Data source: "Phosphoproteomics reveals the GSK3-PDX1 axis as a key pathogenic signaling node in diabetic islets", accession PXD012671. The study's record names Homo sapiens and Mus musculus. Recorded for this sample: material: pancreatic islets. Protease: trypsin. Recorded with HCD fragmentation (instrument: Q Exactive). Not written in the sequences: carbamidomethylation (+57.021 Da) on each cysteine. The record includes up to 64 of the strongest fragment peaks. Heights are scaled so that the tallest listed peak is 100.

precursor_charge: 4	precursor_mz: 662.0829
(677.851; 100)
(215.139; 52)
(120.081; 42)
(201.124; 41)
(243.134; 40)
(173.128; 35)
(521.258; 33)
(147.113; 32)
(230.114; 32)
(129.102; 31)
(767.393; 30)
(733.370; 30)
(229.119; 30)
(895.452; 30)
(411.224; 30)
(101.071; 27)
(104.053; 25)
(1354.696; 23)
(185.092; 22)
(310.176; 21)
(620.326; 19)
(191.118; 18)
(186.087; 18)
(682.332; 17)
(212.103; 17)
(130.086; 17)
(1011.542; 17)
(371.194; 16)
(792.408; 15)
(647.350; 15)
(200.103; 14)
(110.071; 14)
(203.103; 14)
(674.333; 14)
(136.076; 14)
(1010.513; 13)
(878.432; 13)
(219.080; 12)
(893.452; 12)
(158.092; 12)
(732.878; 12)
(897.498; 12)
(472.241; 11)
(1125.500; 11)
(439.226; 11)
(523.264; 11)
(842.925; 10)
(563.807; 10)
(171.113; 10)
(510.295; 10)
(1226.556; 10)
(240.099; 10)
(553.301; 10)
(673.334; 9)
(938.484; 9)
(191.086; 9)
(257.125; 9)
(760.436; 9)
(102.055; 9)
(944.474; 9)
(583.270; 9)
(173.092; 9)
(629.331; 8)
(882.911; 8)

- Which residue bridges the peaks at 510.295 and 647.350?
  With a residue mass of 137.059, histidine (H) matches the gap of 137.055.

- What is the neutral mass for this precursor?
  The expression (m/z − 1.00728) × 4 evaluates to 2644.302 Da.

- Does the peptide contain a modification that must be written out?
  No modifications to list.

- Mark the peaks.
  y1 +K	147.11
y2 +Y	310.18
y3 +T	411.22
y4 +V	510.30
y5 +H	647.35
y6 +L	760.44
y7 +H	897.50
y9^2 +TQ	563.81
y10^2 +M	629.33
y11 +P	1354.70
y11^2	677.85
y13^2 +TQ	792.41
y14^2 +T	842.93
y15^2 +T	893.45
b2 +LE	243.13
b3 +Q	371.19
b4 +T	472.24
y1-H2O	129.10
y1-NH3	130.09
y10-H2O^2	620.33
y12-H2O^2	732.88
y12-NH3^2	733.37
b5-H2O	553.30
a2	215.14
AT internal	173.09
TV-CO internal	173.13
TT-H2O internal	185.09
SM-CO internal	191.09
TV internal	201.12
TT internal	203.10
QT-H2O internal	212.10
SM internal	219.08
QT internal	230.11
immonium Q	101.07
immonium E	102.06
immonium M	104.05
immonium H	110.07
immonium Y	136.08

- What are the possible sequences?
  LEQTVSMATTTQPMTQHLHVTYK, near certain, 99%